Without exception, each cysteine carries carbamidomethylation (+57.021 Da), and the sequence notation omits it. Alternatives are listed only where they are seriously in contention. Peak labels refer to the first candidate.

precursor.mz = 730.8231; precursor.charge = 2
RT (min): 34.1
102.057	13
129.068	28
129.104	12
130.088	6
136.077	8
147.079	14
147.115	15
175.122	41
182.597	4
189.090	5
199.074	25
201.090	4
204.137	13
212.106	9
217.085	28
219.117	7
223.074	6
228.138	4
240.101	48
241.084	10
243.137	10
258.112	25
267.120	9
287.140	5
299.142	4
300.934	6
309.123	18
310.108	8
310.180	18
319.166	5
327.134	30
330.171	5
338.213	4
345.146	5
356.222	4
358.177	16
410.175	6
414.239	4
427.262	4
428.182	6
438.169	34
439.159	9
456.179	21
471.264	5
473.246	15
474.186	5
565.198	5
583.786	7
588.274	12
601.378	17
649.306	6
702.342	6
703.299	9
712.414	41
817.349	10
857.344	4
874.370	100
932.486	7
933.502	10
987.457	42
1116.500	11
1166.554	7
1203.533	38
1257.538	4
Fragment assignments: a1 102.057, y1-H2O 129.104, y1-NH3 130.088, Imm-Y 136.077, y1 147.115, int(SE-CO) 189.090, int(SE-H2O) 199.074, int(SE) 217.085, b2-H2O 240.101, b2-NH3 241.084, int(EI) 243.137, b2 258.112, y2 310.180, b3-H2O 327.134, int(SEI) 330.171, b3 345.146, b4-H2O 456.179, y3 473.246, b4 474.186, y4 588.274, y5 703.299, y6 817.349, y7-NH3 857.344, y7 874.370, y8 987.457, y9 1116.500, y10 1203.533
Putative peptide: EQSEIGNDDYYK (confident)
Modifications: none | Molecular formula: C62H89N15O26 | Theoretical neutral mass: 1459.6103 Da | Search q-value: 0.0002

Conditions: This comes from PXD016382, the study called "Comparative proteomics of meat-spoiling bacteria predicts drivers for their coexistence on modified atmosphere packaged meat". Conditions of this sample: material: bacterial cells; medium: meat simulation medium; time: exponential growth phase. The enzyme used for digestion was trypsin. These are HCD spectra acquired on Q Exactive HF-X.